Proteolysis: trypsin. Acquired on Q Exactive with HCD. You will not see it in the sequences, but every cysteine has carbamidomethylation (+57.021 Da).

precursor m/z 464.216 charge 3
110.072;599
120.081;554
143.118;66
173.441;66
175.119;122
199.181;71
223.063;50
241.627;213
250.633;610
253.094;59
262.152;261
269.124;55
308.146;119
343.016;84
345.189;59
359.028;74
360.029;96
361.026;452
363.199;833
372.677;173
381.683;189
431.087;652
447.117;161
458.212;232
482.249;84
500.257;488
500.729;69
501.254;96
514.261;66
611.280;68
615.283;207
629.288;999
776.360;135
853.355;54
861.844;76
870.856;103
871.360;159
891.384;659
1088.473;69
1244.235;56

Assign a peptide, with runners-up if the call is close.
#1 ERVEDFDHTSR - 99%

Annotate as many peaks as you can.
y1 = 175.119; y2 = 262.152; y3 = 363.199; y4 = 500.257; y4²⁺ = 250.633; y5 = 615.283; y5²⁺ = 308.146; y6²⁺ = 381.683; b4 = 514.261; b5 = 629.288; b6 = 776.360; b7 = 891.384; y3-H2O = 345.189; y4-H2O = 482.249; y4-H2O²⁺ = 241.627; y6-H2O²⁺ = 372.677; y9-NH3 = 1088.473; b2-NH3 = 269.124; b5-H2O = 611.280; parent-H2O³⁺ = 458.212; int DH = 253.094; imm H = 110.072; imm F = 120.081

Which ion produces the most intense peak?
For m/z 629.288, the assignment is b5: the first 5 residues (ERVED), charge 1+.